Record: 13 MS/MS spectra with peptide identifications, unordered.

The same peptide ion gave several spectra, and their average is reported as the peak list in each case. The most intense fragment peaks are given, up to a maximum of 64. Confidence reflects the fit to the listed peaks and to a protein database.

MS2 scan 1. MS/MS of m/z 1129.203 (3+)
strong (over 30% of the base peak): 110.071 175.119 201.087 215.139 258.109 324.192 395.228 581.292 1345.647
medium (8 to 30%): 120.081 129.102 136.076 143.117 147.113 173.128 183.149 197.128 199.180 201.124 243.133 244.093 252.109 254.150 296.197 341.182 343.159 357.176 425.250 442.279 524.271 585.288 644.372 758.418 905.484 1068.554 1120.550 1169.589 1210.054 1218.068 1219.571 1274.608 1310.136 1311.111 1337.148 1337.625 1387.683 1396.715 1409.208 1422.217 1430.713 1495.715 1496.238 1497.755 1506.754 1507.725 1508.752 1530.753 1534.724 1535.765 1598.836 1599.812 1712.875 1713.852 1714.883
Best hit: VAEGIAAIQC[Glutathione]GAFHNTTGGLTYFNTTPLGR, probability 0.90
Matched intensity: 37%; Organism: Escherichia coli
Fragment ions: 110.071 [immonium H] | 258.109 [int. AEG] | 175.119 [y1] | 120.081 [immonium F] | 442.279 [y4] | 1396.715 [y13] | 1497.755 [y14] | 1169.589 [y10] | 1598.836 [y15] | 1534.724 [y27-H2O^2] | 1713.852 [y16 iso1] | 143.117 [a2] | 905.484 [y8] | 136.076 [immonium Y] | 1712.875 [y16] | 425.250 [y4-NH3] | 758.418 [y7] | 1068.554 [y9] | 357.176 [b4] | 1714.883 [y16 iso2] | 644.372 [y6] | 585.288 [y10^2]

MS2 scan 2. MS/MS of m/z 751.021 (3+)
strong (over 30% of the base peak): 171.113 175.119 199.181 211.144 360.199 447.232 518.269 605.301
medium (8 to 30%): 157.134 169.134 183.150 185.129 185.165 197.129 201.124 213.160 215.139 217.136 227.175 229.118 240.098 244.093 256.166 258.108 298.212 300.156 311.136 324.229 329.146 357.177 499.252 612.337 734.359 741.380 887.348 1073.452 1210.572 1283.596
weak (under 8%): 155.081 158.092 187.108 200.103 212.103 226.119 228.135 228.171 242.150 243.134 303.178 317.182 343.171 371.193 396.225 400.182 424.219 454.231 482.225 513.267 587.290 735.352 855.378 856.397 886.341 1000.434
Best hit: AVEQALEDNCPLICFSASGGAR, probability 0.99
Matched intensity: 76%; Organism: Escherichia coli
Fragment ions: 605.301 [y7] | 518.269 [y6] | 447.232 [y5] | 199.181 [int. LI-CO] | 171.113 [b2] | 360.199 [y4] | 175.119 [y1] | 211.144 [int. PL] | 183.150 [int. PL-CO] | 499.252 [b5] | 240.098 [int. EQ-H2O] | 227.175 [int. LI] | 258.108 [int. EQ] | 357.177 [int. VEQ] | 311.136 [int. EQA-H2O] | 300.156 [b3] | 612.337 [b6] | 185.129 [int. AL] | 157.134 [int. AL-CO] | 329.146 [int. EQA] | 741.380 [b7] | 324.229 [int. PLI] | 1073.452 [b10] | 201.124 [int. VE-CO] | 215.139 [int. LE-CO] | 1283.596 [b12] | 229.118 [int. VE] | 734.359 [y8-H2O] | 243.134 [int. LE] | 855.378 [y9] | 303.178 [y3] | 200.103 [int. QA] | 158.092 [y1-NH3] | 482.225 [b5-NH3] | 587.290 [y7-H2O] | 343.171 [y4-NH3] | 735.352 [y8-H2O iso1]

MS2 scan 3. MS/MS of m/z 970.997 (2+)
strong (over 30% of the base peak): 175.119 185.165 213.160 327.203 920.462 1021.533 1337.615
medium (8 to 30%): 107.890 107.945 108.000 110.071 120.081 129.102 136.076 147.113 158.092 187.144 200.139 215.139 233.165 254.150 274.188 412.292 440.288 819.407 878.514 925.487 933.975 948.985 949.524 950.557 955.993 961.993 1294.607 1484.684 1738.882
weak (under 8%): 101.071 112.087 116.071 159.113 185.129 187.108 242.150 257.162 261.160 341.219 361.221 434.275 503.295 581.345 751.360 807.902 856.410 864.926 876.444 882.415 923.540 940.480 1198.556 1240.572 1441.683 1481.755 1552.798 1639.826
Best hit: VLNIFPSIDTGVC[Carbamidomethyl]AASVR plus a sodium ion in place of a proton (+21.982 Da), site not determined, probability 0.99
Organism: Escherichia coli
Fragment ions: 327.203 [b3] | 175.119 [y1] | 1021.533 [b9] | 920.462 [y9] | 213.160 [b2] | 1337.615 [y13-NH3] | 185.165 [a2] | 120.081 [immonium F] | 961.993 [parent-H2O^2] | 412.292 [a4] | 1484.684 [y14-NH3] | 440.288 [b4] | 158.092 [y1-NH3] | 274.188 [y2] | 233.165 [int. IF-CO] | 112.087 [immonium R-NH3] | 341.219 [int. LNI] | 856.410 [y16-NH3^2] | 864.926 [y16^2] | 807.902 [y15^2] | 187.108 [int. SV] | 257.162 [y2-NH3] | 503.295 [y5] | 159.113 [int. SV-CO] | 751.360 [y14^2] | 261.160 [int. IF] | 1240.572 [y12-NH3] | 361.221 [y3]

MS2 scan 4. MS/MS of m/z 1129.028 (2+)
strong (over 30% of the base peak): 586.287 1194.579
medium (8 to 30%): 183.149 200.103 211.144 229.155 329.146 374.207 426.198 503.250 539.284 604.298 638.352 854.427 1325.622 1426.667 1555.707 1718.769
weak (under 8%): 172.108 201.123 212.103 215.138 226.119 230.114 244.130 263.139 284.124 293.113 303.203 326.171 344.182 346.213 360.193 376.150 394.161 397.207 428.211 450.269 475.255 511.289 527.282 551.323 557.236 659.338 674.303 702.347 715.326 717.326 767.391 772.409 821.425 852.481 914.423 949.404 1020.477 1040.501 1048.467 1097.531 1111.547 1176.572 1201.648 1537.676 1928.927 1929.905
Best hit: [Carbamyl]-GVEPIYETMPGWSESTFGVK, probability 0.99
Matched intensity: 75%; Organism: Escherichia coli
Fragment ions: 1194.579 [y11] | 183.149 [int. PI-CO] | 503.250 [int. EPIY] | 329.146 [b3] | 211.144 [int. PI] | 200.103 [b2] | 539.284 [b5] | 426.198 [b4] | 374.207 [int. PIY] | 1426.667 [y13] | 1325.622 [y12] | 604.298 [int. PIYET] | 854.427 [y8] | 638.352 [y6] | 1555.707 [y14] | 1718.769 [y15] | 229.155 [y2-NH3] | 702.347 [b6] | 1928.927 [y17] | 1097.531 [y10] | 293.113 [int. YE] | 394.161 [int. YET] | 376.150 [int. YET-H2O] | 511.289 [a5] | 1176.572 [y11-H2O] | 303.203 [y3] | 914.423 [b8-H2O] | 1929.905 [y17 iso1] | 450.269 [y4] | 326.171 [int. VEP] | 172.108 [a2] | 767.391 [y7] | 1040.501 [y9] | 551.323 [y5] | 557.236 [int. PGWSE] | 1020.477 [y18-H2O^2]

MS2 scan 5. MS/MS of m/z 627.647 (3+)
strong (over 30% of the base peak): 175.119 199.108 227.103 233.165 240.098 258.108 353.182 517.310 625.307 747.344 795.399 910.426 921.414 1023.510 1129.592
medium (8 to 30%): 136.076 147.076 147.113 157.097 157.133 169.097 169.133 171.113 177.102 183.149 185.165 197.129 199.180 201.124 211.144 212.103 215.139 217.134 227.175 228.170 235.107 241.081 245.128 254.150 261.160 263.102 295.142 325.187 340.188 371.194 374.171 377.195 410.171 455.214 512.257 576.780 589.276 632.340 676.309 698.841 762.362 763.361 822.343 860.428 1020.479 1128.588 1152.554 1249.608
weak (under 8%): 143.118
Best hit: EQIIF[Deamidated]PEIDYDKVDR, probability 0.99
Matched intensity: 49%; Organism: Escherichia coli
Fragment ions: 625.307 [y10^2] | 227.103 [int. PE] | 175.119 [y1] | 240.098 [b2-H2O] | 353.182 [b3-H2O] | 910.426 [y7] | 258.108 [b2] | 1023.510 [y8] | 517.310 [y4] | 795.399 [y6] | 199.108 [int. PE-CO] | 1249.608 [b10] | 136.076 [immonium Y] | 199.180 [int. II-CO] | 1152.554 [y9] | 227.175 [int. II] | 455.214 [int. PEID] | 512.257 [y8^2] | 340.188 [int. PEI] | 371.194 [b3] | 228.170 [int. KV] | 241.081 [b2-NH3] | 576.780 [y9^2]

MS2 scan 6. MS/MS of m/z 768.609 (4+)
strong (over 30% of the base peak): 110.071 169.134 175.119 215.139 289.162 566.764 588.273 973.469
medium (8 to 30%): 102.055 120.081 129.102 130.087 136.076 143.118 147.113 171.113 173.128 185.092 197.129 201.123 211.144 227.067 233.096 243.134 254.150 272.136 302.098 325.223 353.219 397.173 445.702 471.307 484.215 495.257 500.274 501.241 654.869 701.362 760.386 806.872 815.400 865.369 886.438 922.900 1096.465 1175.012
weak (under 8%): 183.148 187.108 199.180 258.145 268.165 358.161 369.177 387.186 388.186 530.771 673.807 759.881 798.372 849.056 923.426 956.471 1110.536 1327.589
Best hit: LEDGLPVGVVDVVEGLDGC[Carbamidomethyl]HSANISPDNR plus a potassium ion in place of a proton (+37.956 Da), site not determined, probability 0.99
Organism: Escherichia coli
Fragment ions: 289.162 [y2] | 215.139 [a2] | 169.134 [int. PV-CO] | 110.071 [immonium H] | 175.119 [y1] | 973.469 [y9] | 588.273 [y5] | 243.134 [b2] | 501.241 [y4] | 886.438 [y8] | 815.400 [y7] | 197.129 [int. PV] | 254.150 [int. PVG] | 302.098 [int. EDG] | 272.136 [y2-NH3] | 102.055 [immonium E] | 143.118 [int. GL-CO] | 701.362 [y6] | 201.123 [int. IS] | 353.219 [int. PVGV] | 484.215 [y4-NH3] | 173.128 [int. IS-CO] | 171.113 [int. GL] | 397.173 [b4-H2O] | 1096.465 [y20^2] | 185.092 [int. SP] | 211.144 [int. LP] | 358.161 [b3] | 268.165 [int. GLP] | 1327.589 [y12] | 1110.536 [y10] | 798.372 [y7-NH3] | 183.148 [int. LP-CO]

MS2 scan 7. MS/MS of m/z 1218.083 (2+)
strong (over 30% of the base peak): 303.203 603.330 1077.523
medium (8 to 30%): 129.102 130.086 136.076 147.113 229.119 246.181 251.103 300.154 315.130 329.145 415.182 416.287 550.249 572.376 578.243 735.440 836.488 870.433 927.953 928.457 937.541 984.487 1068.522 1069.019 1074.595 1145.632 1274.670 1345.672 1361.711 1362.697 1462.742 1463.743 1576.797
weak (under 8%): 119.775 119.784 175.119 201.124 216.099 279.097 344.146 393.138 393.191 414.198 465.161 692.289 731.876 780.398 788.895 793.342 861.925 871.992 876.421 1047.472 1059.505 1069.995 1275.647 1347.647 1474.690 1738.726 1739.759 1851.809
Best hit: LADYQEGLAEPMQLASDPLSMR, probability 0.90
Matched intensity: 17%; Organism: Escherichia coli
Fragment ions: 603.330 [y5] | 1069.019 [y19^2 iso1] | 1345.672 [y12] | 1068.522 [y19^2] | 136.076 [immonium Y] | 300.154 [b3] | 175.119 [y1] | 1059.505 [y19-H2O^2] | 876.421 [y8] | 393.191 [y3] | 1474.690 [y13]

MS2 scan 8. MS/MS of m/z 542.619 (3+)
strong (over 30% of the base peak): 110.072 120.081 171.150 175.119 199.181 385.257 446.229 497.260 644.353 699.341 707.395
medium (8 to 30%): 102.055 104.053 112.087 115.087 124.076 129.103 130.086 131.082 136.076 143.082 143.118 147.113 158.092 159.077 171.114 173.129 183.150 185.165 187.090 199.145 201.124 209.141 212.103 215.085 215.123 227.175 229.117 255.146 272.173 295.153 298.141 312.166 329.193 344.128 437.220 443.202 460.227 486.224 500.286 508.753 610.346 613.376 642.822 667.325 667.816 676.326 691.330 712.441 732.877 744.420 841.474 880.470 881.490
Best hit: LIDSIIPEPLGGAHR plus a potassium ion in place of a proton (+37.956 Da), site not determined, probability 0.99
Organism: Escherichia coli
Fragment ions: 175.119 [y1] | 199.181 [a2] | 110.072 [immonium H] | 497.260 [y5] | 707.395 [y7] | 642.822 [y12^2] | 691.330 [y13-H2O^2] | 212.103 [y4-NH3^2] | 227.175 [b2] | 610.346 [y6] | 486.224 [y9^2] | 158.092 [y1-NH3] | 112.087 [immonium R-NH3] | 295.153 [y2-NH3]

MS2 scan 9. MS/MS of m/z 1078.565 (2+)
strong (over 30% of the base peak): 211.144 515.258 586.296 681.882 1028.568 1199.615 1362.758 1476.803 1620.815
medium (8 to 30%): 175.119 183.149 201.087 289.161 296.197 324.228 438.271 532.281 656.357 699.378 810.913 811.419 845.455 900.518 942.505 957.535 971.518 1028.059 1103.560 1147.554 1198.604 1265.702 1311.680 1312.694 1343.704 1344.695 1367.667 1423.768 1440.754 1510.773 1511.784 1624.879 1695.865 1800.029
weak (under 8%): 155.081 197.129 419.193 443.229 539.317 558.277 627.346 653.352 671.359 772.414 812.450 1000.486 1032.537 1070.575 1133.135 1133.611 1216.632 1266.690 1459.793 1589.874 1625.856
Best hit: EAIFALAQIEQ[Deamidated]ELIAPENR, probability 0.95
Matched intensity: 39%; Organism: Escherichia coli
Fragment ions: 515.258 [y4] | 586.296 [y5] | 1199.615 [y10] | 1511.784 [y13] | 1440.754 [y12] | 532.281 [b5] | 1312.694 [y11] | 699.378 [y6] | 1198.604 [b11-NH3] | 1344.695 [b12] | 1624.879 [y14] | 289.161 [y2] | 201.087 [b2] | 957.535 [b9] | 175.119 [y1] | 1695.865 [y15] | 1070.575 [y9] | 443.229 [b4-H2O] | 812.450 [y7] | 627.346 [b6-H2O]

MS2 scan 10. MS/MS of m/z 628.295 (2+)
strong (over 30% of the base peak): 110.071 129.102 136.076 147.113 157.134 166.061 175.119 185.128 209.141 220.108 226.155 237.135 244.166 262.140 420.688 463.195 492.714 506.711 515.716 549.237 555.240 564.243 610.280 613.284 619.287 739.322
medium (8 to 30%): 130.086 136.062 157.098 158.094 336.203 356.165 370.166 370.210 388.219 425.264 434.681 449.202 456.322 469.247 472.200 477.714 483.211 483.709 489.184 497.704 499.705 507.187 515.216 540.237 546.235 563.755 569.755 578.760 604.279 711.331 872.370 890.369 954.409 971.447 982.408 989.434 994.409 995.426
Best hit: VHVHVEEGSPK with a potassium ion in place of a proton (+37.956 Da) (unlocalised), probability 0.99
Organism: Escherichia coli
Fragment ions: 244.166 [y2] | 237.135 [b2] | 147.113 [y1] | 129.102 [y1-H2O] | 110.071 [immonium H] | 619.287 [parent-H2O^2] | 555.240 [b10^2] | 739.322 [b6] | 209.141 [a2] | 506.711 [b9^2] | 463.195 [b8^2] | 226.155 [y2-H2O] | 497.704 [b9-H2O^2] | 578.760 [y10^2] | 336.203 [b3] | 434.681 [b7^2] | 130.086 [y1-NH3] | 546.235 [b10-H2O^2] | 370.210 [y4-H2O] | 994.409 [b9-H2O] | 388.219 [y4] | 569.755 [y10-H2O^2] | 370.166 [b6^2] | 711.331 [a6] | 995.426 [b9-H2O iso1]

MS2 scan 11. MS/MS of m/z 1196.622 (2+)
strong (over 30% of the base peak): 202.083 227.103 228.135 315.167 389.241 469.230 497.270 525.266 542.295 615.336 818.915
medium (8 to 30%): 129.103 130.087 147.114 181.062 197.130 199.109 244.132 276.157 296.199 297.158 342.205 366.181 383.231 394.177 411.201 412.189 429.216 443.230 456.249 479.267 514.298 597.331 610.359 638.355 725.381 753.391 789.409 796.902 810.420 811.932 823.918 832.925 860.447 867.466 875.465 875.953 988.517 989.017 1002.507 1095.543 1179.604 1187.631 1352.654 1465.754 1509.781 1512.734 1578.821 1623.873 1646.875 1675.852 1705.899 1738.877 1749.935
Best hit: AGVSNLLDILSAVTGQSIPELEK + a potassium ion in place of a proton (+37.956 Da) (site open), probability 0.90
Organism: Escherichia coli
Fragment ions: 615.336 [y5] | 315.167 [b4] | 228.135 [b3] | 469.230 [int. PELE] | 389.241 [y3] | 542.295 [b6] | 525.266 [b6-NH3] | 514.298 [a6] | 129.103 [y1-H2O] | 297.158 [b4-H2O] | 412.189 [b5-NH3] | 147.114 [y1] | 276.157 [y2] | 411.201 [b5-H2O] | 429.216 [b5] | 1187.631 [parent-H2O^2] | 130.087 [y1-NH3] | 638.355 [b7-NH3] | 244.132 [int. GVS] | 597.331 [y5-H2O]

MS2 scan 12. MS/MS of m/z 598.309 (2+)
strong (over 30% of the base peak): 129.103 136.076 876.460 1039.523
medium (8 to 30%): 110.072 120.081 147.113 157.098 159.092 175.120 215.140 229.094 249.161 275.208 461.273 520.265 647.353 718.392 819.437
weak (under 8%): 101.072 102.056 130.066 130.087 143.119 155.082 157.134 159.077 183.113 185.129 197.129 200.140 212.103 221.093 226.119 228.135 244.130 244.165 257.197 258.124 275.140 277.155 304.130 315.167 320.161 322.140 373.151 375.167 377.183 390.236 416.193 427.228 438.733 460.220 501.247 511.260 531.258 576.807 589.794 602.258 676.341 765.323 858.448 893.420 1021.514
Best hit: [Carbamyl]-IYGTAWADKK, probability 0.99
Matched intensity: 74%; Organism: Escherichia coli
Fragment ions: 129.103 [a1] | 136.076 [immonium Y] | 876.460 [y8] | 1039.523 [y9] | 157.098 [b1] | 275.208 [y2] | 647.353 [y5] | 147.113 [y1] | 159.092 [immonium W] | 718.392 [y6] | 461.273 [y4] | 819.437 [y7] | 520.265 [y9^2] | 130.087 [y1-NH3] | 320.161 [b2] | 858.448 [y8-H2O] | 390.236 [y3] | 1021.514 [y9-H2O] | 244.130 [int. DK] | 377.183 [b3] | 258.124 [int. AW] | 373.151 [int. WAD] | 322.140 [int. YGT] | 221.093 [int. YG] | 460.220 [b4-H2O] | 304.130 [int. YGT-H2O] | 511.260 [y9-H2O^2] | 438.733 [y8^2] | 159.077 [int. GT] | 589.794 [parent-NH3^2] | 531.258 [b5-H2O] | 315.167 [int. ADK] | 257.197 [y2-H2O] | 501.247 [int. WADK] | 416.193 [int. GTAW]

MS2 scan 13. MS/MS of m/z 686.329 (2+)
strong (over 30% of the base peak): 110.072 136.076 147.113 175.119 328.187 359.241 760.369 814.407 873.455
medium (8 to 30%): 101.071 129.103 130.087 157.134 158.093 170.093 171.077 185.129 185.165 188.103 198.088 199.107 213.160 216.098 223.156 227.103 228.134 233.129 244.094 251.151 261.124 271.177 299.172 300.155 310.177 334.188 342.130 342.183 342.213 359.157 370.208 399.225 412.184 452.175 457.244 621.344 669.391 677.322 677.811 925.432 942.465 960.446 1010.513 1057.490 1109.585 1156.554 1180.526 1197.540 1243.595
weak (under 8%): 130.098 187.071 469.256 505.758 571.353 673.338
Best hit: QSVDQPVQTGYK, carrying a sodium ion in place of a proton (+21.982 Da) at an undetermined site, probability 0.90
Organism: Escherichia coli
Fragment ions: 136.076 [immonium Y] | 814.407 [y7] | 1057.490 [y9] | 942.465 [y8] | 198.088 [b2-H2O] | 101.071 [a1] | 216.098 [b2] | 1243.595 [y11] | 188.103 [a2] | 1156.554 [y10] | 412.184 [b4-H2O] | 677.811 [parent-NH3^2] | 677.322 [parent-H2O^2] | 925.432 [y8-NH3]

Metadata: The sample was sourced from Escherichia coli. The method of fragmentation was HCD.